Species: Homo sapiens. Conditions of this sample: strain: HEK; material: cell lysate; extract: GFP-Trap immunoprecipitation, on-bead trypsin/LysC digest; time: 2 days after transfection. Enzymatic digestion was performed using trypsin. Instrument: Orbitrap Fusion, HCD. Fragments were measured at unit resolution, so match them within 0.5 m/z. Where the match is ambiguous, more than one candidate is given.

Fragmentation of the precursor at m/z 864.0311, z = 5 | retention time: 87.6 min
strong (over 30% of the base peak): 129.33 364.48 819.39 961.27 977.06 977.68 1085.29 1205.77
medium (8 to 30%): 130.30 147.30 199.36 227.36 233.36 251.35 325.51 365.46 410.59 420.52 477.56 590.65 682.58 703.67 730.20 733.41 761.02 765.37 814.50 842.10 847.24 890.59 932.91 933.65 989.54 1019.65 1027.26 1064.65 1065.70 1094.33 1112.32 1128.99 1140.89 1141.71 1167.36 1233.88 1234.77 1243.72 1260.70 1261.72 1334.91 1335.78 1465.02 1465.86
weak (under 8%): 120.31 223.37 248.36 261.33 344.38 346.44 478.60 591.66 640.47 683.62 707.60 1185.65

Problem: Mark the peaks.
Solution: 147.30 [y1 +K] | 248.36 [y2 +T] | 420.52 [y4 +TA] | 682.58 [y6 +FD] | 819.39 [y7 +H] | 932.91 [y8 +L] | 1027.26 [y18^2] | 1112.32 [y20^2 +GI] | 1140.89 [y21^2 +G] | 761.02 [y21^3] | 1233.88 [y23^2 +GE] | 1334.91 [y25^2 +SD] | 1465.02 [y27^2 +PY] | 977.06 [y27^3] | 1085.29 [y30^3 +PVK] | 1128.99 [y31^3 +M] | 1167.36 [y32^3 +D] | 227.36 [b2 +LL] | 364.48 [b3 +H] | 477.56 [b4 +L] | 590.65 [b5 +L] | 703.67 [b6 +L] | 933.65 [b8 +DD] | 1064.65 [b9 +M] | 1261.72 [b34^3] | 129.33 [y1-H2O] | 346.44 [b3-H2O] | 199.36 [a2] | 120.31 [immonium F] | 365.46 [b3 isotope] | 478.60 [b4 isotope] | 591.66 [b5 isotope] | 683.62 [y6 isotope] | 1065.70 [b9 isotope]

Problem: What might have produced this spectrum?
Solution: LLHLLLDDMPVKPYSDGEGGIEDENRSVSGFLHFDTATK
Estimated confidence: 0.99
Runners-up: none in contention

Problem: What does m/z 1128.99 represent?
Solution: That peak, m/z 1128.99, is y31^3: the last 31 residues (MPVKPYSDGEGGIEDENRSVSGFLHFDTATK), charge 3+.